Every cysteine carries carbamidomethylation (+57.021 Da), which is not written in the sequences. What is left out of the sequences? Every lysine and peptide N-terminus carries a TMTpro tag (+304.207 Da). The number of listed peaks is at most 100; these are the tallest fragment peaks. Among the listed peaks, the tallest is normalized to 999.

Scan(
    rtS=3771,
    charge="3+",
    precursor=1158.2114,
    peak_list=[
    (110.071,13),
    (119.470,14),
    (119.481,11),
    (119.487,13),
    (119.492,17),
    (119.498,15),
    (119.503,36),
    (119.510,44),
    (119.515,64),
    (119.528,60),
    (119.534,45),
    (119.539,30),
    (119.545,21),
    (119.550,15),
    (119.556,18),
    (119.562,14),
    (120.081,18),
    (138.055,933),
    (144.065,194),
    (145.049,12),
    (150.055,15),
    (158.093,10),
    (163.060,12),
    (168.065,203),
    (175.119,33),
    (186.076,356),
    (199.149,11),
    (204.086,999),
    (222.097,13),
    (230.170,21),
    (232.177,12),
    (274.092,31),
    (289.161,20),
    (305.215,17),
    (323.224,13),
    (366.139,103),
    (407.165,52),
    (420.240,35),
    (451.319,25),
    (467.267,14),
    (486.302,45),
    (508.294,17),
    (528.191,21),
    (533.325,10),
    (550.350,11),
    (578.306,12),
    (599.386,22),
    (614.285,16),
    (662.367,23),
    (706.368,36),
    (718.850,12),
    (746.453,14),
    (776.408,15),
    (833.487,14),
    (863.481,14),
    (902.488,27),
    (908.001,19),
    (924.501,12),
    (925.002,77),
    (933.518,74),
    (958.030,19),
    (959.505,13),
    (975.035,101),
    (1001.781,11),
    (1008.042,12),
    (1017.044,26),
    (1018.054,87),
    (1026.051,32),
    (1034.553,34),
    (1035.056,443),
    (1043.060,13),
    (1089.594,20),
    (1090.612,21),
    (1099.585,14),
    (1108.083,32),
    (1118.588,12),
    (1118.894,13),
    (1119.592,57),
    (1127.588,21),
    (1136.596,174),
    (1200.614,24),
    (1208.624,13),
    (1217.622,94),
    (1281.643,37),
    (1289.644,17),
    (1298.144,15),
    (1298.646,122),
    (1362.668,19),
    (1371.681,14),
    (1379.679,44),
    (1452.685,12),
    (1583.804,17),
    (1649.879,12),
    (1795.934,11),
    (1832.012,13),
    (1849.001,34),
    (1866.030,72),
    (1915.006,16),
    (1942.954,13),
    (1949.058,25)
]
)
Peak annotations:
y1: 175.119
y4: 486.302
y5: 599.386
y6: 746.453
y7: 833.487
b8: 1136.596
y1-17: 158.093
y9-18^2: 508.294
b8-18: 1118.588
oxonium HexNAc fragment: 138.055
oxonium HexNAc fragment: 144.065
oxonium HexNAc-2H2O: 168.065
oxonium HexNAc-H2O: 186.076
oxonium HexNAc: 204.086
oxonium HexHexNAc: 366.139
oxonium Hex2HexNAc: 528.191
Y1^2: 1043.060
Y2+Fuc^2: 1217.622
Imm-F: 120.081
tag ion: 305.215
Interpretation: MIENGSLSFLPTLR, glycosylated (about 1591 Da of glycan, composition uncertain) - strong

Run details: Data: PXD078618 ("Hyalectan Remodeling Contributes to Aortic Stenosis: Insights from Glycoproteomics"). Organism of origin: Homo sapiens. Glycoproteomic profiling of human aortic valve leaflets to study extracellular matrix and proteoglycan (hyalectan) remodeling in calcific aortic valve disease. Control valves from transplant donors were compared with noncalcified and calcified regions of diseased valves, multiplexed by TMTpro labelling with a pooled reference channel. Guanidine HCl extracts of valve leaflets; reduction, alkylation, trypsin/LysC digestion, C18 cleanup, TMTpro 16plex labelling, HILIC-Z glycopeptide enrichment into 16 fractions; nanoLC C18 on Orbitrap Ascend with HCD-alt-EThcD. Recorded for this sample: material: aortic valve leaflet; extract: guanidine HCl extract, glycopeptide enriched (HILIC-Z); multiplexed groups: control valve, noncalcified and calcified regions of diseased valve, pooled reference. The digesting enzyme was trypsin. Note that the data were acquired on Orbitrap Ascend with HCD fragmentation.